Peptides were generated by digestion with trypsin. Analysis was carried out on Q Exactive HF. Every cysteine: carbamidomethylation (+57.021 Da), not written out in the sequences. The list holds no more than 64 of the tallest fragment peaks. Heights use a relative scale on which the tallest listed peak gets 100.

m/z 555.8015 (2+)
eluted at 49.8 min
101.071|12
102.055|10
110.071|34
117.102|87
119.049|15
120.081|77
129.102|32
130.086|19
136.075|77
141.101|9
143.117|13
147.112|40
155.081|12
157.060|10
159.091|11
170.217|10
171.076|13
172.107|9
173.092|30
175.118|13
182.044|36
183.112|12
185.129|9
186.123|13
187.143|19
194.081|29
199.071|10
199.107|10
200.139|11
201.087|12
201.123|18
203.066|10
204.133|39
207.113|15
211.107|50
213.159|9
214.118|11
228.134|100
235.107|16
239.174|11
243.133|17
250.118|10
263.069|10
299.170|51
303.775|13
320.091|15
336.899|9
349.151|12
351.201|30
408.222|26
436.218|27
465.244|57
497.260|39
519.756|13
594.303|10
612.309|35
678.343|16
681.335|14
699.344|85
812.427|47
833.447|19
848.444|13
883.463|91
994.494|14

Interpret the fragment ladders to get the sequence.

Precursor m/z 555.8015, charge 2+, neutral mass 1109.588 Da.

Start at 19.018 (water plus a proton) and follow the y series from the C-terminus:
y1 147.112: +128.094 = K
y2 204.133: +57.021 = G
y3 351.201: +147.068 = F
y4 408.222: +57.021 = G
y5 465.244: +57.022 = G
y6 612.309: +147.065 = F
y7 699.344: +87.035 = S
y8 812.427: +113.083 = L/I
y9 883.463: +71.036 = A
MH+ - last y ion: 227.13 = a mass that would fit A + R, or L/I + N, or Q + V

b series, read from the N-terminus, beginning at a proton (1.007):
b2 228.134: +227.127 = a mass that would fit A + R, or L/I + N, or Q + V
b3 299.170: +71.036 = A

What the steps support is <gap 227.127>ALSFGGFGK; they leave the rest open. L stands for leucine or isoleucine, which have the same mass.

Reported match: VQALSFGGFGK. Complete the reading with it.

Gap 227.127 -> VQ (227.127)
Total: 1109.587 Da calculated, 1109.588 Da from the precursor.

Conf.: 0.99
Peak labels:
228.134,b2+
883.463,y9+
699.344,y7+
120.081,immonium F
465.244,y5+
299.170,b3+
211.107,b2-NH3+
812.427,y8+
147.112,y1+
497.260,y10-H2O++
204.133,y2+
612.309,y6+
129.102,y1-H2O+
351.201,y3+
408.222,y4+
130.086,y1-NH3+
201.123,int(LS)
235.107,int(SF)
207.113,int(SF-CO)
994.494,y10-NH3+
681.335,y7-H2O+
186.123,y2-H2O+
349.151,int(SFGG)
183.112,int(LS-H2O)
101.071,immonium Q
200.139,a2+
185.129,int(AL)